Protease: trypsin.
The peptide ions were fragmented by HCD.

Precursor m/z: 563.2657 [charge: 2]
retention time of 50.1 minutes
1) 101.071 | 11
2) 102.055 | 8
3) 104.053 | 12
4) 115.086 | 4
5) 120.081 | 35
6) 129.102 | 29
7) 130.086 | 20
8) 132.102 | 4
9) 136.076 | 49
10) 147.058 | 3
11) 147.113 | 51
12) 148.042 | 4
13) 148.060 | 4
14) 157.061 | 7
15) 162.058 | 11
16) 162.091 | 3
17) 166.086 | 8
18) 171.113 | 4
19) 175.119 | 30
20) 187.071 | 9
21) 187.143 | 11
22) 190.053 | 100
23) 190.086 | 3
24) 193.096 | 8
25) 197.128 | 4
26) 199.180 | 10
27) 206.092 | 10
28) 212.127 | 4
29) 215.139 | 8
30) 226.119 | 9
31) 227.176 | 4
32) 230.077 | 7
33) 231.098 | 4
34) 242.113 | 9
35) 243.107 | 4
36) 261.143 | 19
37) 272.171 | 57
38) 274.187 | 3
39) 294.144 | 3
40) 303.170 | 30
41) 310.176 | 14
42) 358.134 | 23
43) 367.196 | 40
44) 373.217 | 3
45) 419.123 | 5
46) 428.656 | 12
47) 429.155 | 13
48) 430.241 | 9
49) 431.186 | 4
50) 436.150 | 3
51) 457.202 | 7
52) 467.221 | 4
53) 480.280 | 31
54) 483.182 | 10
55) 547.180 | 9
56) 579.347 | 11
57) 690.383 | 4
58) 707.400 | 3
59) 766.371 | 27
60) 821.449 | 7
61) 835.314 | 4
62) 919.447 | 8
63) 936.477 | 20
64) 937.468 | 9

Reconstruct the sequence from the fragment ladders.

Taking the precursor at m/z 563.2657 with its charge of 2+, we get a neutral mass of 1124.517 Da.

y ladder from the C-terminus, baseline water + proton = 19.018:
y1 147.113: +128.095 = K
y2 310.176: +163.063 = Y
y3 367.196: +57.020 = G
y4 480.280: +113.084 = L/I
y5 579.347: +99.067 = V
y6 707.400: +128.053 = Q
y7 821.449: +114.049 = N
y8 936.477: +115.028 = D
What is left from the last y ion to MH+: 189.05 = M(+15.99) with the terminal +42.01

Beginning at a proton (1.007), read the b ions from the N-terminus:
b1 190.053: +189.046 = M(+15.99) with the terminal +42.01
b3 419.123: +229.070 = a gap, perhaps D + N
b4 547.180: +128.057 = Q

(+42.01)-M(+15.99)DNQVLGYK, calculated mass 1124.517 Da, is the peptide that was matched. The mass differences alone cannot distinguish L from I.

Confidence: very high
Annotated peaks: 190.053 b1; 147.113 y1; 136.076 immonium Y; 367.196 y3; 480.280 y4; 129.102 y1-H2O; 358.134 internal DNQ; 130.086 y1-NH3; 936.477 y8; 310.176 y2; 104.053 immonium M; 101.071 immonium Q; 162.058 a1; 579.347 y5; 483.182 b4-CH4SO; 547.180 b4; 919.447 y8-NH3; 457.202 internal DNQV; 821.449 y7; 230.077 internal DN; 419.123 b3; 690.383 y6-NH3; 243.107 internal NQ; 171.113 internal LG; 707.400 y6